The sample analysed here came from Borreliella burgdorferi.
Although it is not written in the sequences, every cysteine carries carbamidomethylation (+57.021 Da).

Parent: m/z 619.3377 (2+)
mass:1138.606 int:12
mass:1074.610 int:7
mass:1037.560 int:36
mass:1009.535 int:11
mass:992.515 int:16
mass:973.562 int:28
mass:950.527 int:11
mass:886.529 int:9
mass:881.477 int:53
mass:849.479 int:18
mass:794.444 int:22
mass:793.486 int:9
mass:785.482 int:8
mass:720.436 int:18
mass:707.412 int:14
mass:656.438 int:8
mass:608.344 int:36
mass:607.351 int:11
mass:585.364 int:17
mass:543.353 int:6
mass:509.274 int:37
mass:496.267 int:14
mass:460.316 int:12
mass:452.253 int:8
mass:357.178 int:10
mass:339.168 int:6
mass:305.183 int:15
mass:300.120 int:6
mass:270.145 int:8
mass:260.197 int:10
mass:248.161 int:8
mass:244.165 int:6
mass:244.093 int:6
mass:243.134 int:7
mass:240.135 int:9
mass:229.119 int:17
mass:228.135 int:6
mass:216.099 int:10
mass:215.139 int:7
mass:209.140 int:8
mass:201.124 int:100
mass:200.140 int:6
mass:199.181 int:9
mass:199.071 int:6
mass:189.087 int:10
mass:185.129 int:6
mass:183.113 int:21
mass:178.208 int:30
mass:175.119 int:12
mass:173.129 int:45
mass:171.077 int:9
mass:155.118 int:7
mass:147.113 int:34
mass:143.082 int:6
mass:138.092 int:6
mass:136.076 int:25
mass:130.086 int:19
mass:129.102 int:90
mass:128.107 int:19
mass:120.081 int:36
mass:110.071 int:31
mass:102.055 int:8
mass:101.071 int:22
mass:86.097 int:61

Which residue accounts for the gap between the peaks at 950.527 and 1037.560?
A residue mass of 87.032, that of serine (S), matches the observed gap of 87.033.

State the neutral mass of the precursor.
1236.661 Da, the result of (m/z minus 1.00728) times 2.

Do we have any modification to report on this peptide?
Yep: oxidation on M7.

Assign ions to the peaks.
imm(L/I) = 86.097, imm(E) = 102.055, y1-H2O = 129.102, y1-NH3 = 130.086, y1 = 147.113, a2 = 173.129, b2-H2O = 183.113, b2 = 201.124, y2 = 260.197, b3-H2O = 270.145, y4 = 460.316, y5-CH4SO = 543.353, y5 = 607.351, y6-CH4SO = 656.438, y6 = 720.436, y7-CH4SO = 785.482, y7 = 849.479, y8-CH4SO = 886.529, y8 = 950.527, y9-CH4SO = 973.562, y9 = 1037.560, y10-CH4SO = 1074.610, y10 = 1138.606

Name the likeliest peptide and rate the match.
1. VTSTEIM[+15.9949]SLLK	near certain

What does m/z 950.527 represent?
The ion observed at m/z 950.527 is y8. It represents the last 8 residues (TEIMSLLK), charge 1+.

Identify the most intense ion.
m/z 201.124 = b2; the first 2 residues (VT), charge 1+.

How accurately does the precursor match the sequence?
Since the calculated m/z is 619.3390, the error works out to -2.2 ppm.